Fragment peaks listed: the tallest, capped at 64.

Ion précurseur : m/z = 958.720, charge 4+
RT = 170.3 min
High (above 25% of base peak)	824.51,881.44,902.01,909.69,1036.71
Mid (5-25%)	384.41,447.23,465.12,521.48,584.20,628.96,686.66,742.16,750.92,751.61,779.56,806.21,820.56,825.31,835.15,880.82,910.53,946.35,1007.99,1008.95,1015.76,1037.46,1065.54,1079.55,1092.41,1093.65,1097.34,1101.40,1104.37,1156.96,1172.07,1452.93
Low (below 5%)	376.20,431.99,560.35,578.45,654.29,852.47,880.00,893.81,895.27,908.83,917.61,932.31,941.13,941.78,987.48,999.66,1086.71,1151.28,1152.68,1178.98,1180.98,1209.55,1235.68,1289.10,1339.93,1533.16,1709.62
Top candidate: FQSSAVM(+15.99)ALQEAC(+57.02)EAYLVGLFEDTNLC(+57.02)AIHAK(+229.16) (prob. 0.99)
Elemental formula: C165[13C]4H264N41[15N]O53S3
Calculated mass: 3830.8521 Da
Bonds covered: 14 of 31
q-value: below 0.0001
Taxon: Homo sapiens
Neutral mass: 3830.851 Da
Annotated peaks: 909.69 = y14++ | 824.51 = y12++ | 1036.71 = b19++ | 881.44 = y13++ | 902.01 = b16++ | 686.66 = y10++ | 750.92 = y11++ | 1007.99 = b18++ | 820.56 = b15++ or b8-H2O+ | 1452.93 = b26++ | 447.23 = y2+ | 1097.34 = y17++ | 628.96 = y9++ | 1015.76 = y16++ | 1079.55 = b10+ | 584.20 = y3+ | 578.45 = y8++ | 376.20 = y1+

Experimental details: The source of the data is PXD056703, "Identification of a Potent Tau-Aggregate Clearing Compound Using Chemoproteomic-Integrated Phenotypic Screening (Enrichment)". Sampled organism(s): Homo sapiens. Conditions of this sample: strain: SH-SY5Y; material: cell lysate; extract: streptavidin enrichment of probe-labelled proteins. Digested with trypsin. The instrument was Orbitrap Fusion Lumos, and the fragmentation method was CID. Expect fragment mass errors of up to 0.5 m/z.